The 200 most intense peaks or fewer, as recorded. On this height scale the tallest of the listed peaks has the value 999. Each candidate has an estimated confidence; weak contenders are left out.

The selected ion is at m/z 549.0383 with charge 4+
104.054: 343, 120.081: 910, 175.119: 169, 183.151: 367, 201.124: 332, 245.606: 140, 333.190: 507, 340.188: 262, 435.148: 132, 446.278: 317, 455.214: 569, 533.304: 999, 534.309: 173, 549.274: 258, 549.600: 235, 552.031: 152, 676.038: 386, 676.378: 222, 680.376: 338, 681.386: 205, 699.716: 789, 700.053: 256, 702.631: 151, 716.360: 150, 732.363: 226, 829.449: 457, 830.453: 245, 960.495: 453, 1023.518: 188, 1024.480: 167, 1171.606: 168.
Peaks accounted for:
ion	m/z
y1 +R	175.12
y3 +TG	333.19
y4 +I	446.28
y5 +S	533.30
y6 +F	680.38
y9 +EDV	1023.52
b6	716.36
b7 +L	829.45
b8 +M	960.50
b4-NH3	455.21
a2	201.12
internal PIE	340.19
M immonium	104.05
F immonium	120.08
y5 isotope	534.31
b7 isotope	830.45
Best candidate: DIDKPFLMPIEDVFSITGR
Probability: 0.99
PTMs: none | Share of listed intensity explained: 62% | Backbone bonds with an ion: 9 of 18 | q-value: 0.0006 | From protein: Elongation factor Tu (tuf, A0A1M6M036) | Residues: 211-229 | Measured neutral mass: 2192.124 Da | Order taken from the database: D1-F6, P9-I10, E11-V13, T17-G18

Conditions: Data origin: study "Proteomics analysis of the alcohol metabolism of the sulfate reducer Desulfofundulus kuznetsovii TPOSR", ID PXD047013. Sample species: Desulfofundulus sp. TPOSR. Sample details: strain: TPOSR (DSM 110707); genome: GCF_011393055.1; material: cells; treatment: lactate (20 mM) as electron donor; time: mid-exponential phase. Digestion: trypsin. Spectra from Orbitrap Exploris 480, fragmentation method HCD.